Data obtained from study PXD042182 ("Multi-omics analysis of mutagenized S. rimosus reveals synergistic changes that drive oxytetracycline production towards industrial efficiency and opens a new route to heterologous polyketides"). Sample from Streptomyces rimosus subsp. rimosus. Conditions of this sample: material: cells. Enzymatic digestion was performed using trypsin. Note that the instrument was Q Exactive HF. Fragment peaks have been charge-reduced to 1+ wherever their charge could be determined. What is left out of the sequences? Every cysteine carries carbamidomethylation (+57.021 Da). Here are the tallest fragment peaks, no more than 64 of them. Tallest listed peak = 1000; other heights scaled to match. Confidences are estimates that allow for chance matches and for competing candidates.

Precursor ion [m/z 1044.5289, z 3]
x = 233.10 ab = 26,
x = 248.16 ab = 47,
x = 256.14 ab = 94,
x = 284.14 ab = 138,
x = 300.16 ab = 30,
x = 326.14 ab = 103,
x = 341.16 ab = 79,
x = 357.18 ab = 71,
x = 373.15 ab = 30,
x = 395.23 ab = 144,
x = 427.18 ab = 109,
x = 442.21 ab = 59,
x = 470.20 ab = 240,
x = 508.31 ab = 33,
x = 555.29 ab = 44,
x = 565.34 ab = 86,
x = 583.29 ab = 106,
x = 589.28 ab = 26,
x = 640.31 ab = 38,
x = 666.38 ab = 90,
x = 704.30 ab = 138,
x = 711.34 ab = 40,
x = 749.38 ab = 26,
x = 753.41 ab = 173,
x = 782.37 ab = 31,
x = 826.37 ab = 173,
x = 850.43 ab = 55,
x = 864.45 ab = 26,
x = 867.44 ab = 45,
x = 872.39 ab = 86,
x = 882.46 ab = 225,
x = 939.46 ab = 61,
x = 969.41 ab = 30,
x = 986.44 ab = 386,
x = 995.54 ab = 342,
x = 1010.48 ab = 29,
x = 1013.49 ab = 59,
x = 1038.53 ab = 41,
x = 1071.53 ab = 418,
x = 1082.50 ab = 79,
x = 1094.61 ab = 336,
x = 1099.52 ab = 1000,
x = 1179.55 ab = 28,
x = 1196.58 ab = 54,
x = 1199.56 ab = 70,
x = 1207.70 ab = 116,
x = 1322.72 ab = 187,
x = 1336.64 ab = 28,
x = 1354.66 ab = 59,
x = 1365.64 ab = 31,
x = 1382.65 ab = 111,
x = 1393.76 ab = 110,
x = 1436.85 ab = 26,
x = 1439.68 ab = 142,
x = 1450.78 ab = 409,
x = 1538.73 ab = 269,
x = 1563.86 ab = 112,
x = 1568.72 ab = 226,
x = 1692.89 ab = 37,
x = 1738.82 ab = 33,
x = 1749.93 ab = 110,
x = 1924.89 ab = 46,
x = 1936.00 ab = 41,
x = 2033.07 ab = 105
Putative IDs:
1) TMAERDPANLPWGELGADIVIESTGIFTK [99%]
Calculated monoisotopic mass: 3130.5645 Da | Precursor mass error: +0.1 ppm | Explained intensity: 84% | Bonds covered: 23 of 28 | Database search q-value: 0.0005 | Protein match: Glyceraldehyde-3-phosphate dehydrogenase 2 (gap2, A0ABY3Z951) | Protein's organism: Streptomyces rimosus | Measured neutral mass: 3130.565 Da | Stretches of unproven order: T1-M2, A3-R5, P7-A8, T28-K29
Ions assigned:
| m/z | ion |
|---|---|
| 233.10 | b_2 |
| 248.16 | y_2 |
| 256.14 | int PW-28 |
| 284.14 | int PW |
| 300.16 | int GEL |
| 341.16 | int PWG |
| 357.18 | int GELG |
| 373.15 | int WGE |
| 395.23 | y_3 |
| 470.20 | int PWGE |
| 508.31 | y_4 |
| 565.34 | y_5 |
| 583.29 | int PWGEL |
| 589.28 | b_5 |
| 640.31 | int PWGELG |
| 666.38 | y_6 |
| 704.30 | b_6 |
| 711.34 | b_13-18^2 |
| 753.41 | y_7 |
| 864.45 | y_8-18 |
| 872.39 | b_8 |
| 882.46 | y_8 |
| 969.41 | b_9-17 |
| 986.44 | b_9 |
| 995.54 | y_9 |
| 1038.53 | parent-18^3 |
| 1071.53 | a_10 |
| 1082.50 | b_10-17 |
| 1094.61 | y_10 |
| 1099.52 | b_10 |
| 1179.55 | b_11-17 |
| 1196.58 | b_11 |
| 1207.70 | y_11 |
| 1322.72 | y_12 |
| 1354.66 | a_12 |
| 1382.65 | b_12 |
| 1393.76 | y_13 |
| 1439.68 | b_13 |
| 1450.78 | y_14 |
| 1563.86 | y_15 |
| 1568.72 | b_14 |
| 1738.82 | b_16 |
| 1749.93 | y_17 |
| 1924.89 | b_18 |
| 1936.00 | y_18 |
| 2033.07 | y_19 |